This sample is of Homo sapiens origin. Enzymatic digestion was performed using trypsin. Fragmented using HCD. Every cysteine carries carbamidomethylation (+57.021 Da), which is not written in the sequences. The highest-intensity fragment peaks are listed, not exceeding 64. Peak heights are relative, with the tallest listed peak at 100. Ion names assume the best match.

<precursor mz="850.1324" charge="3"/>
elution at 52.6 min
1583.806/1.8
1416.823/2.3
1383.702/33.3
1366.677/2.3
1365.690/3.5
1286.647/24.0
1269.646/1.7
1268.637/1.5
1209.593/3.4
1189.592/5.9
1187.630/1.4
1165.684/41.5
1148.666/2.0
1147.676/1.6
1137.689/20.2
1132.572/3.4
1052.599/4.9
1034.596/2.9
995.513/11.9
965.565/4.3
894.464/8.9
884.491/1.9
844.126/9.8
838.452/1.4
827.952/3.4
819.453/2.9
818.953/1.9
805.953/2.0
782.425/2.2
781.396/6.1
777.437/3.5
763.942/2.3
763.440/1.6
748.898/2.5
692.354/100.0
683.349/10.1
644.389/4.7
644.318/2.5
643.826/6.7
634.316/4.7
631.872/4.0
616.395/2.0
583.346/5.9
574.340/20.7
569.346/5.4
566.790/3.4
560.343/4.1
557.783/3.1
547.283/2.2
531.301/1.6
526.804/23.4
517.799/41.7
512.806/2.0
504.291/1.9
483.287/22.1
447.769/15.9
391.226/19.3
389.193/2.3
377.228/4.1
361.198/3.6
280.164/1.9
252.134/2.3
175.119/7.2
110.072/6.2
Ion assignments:
| m/z | ion |
|---|---|
| 110.072 | immonium H |
| 175.119 | y1 |
| 252.134 | int PPG |
| 389.193 | int PPGH |
| 391.226 | b6++ |
| 447.769 | b7++ |
| 483.287 | b8++ |
| 517.799 | b9-H2O++ |
| 526.804 | b9++ |
| 531.301 | b4 |
| 547.283 | y5 |
| 557.783 | y10-H2O++ |
| 566.790 | y10++ |
| 574.340 | b10-H2O++ |
| 583.346 | b10++ |
| 616.395 | a5 |
| 631.872 | b11++ |
| 634.316 | y6 |
| 643.826 | y12++ |
| 644.389 | b5 |
| 683.349 | y13-H2O++ |
| 692.354 | y13++ |
| 748.898 | y14++ |
| 763.440 | b6-H2O |
| 777.437 | b14++ |
| 818.953 | b15-H2O++ |
| 819.453 | b15-NH3++ |
| 844.126 | p-H2O+++ |
| 894.464 | y8 |
| 965.565 | b8 |
| 995.513 | y9 |
| 1034.596 | b9-H2O |
| 1052.599 | b9 |
| 1132.572 | y10 |
| 1137.689 | a10 |
| 1147.676 | b10-H2O |
| 1148.666 | b10-NH3 |
| 1165.684 | b10 |
| 1187.630 | b22++ |
| 1189.592 | y11 |
| 1268.637 | y12-H2O |
| 1269.646 | y12-H2O isotope |
| 1286.647 | y12 |
| 1365.690 | y13-H2O |
| 1366.677 | y13-NH3 |
| 1383.702 | y13 |
| 1583.806 | y15 |
Rank 1: RLFNLHLASLPPGHTLFSGISDR (very high)
Molecular formula: C116H182N34O31; Monoisotopic mass: 2547.3710 Da; Precursor error: +1.7 ppm; Bonds covered: 15 of 22; Source protein: DNA-directed RNA polymerase III subunit RPC5 (POLR3E, Q9NVU0); Protein positions: 583-605; Organism: Homo sapiens; Precursor neutral mass: 2547.375 Da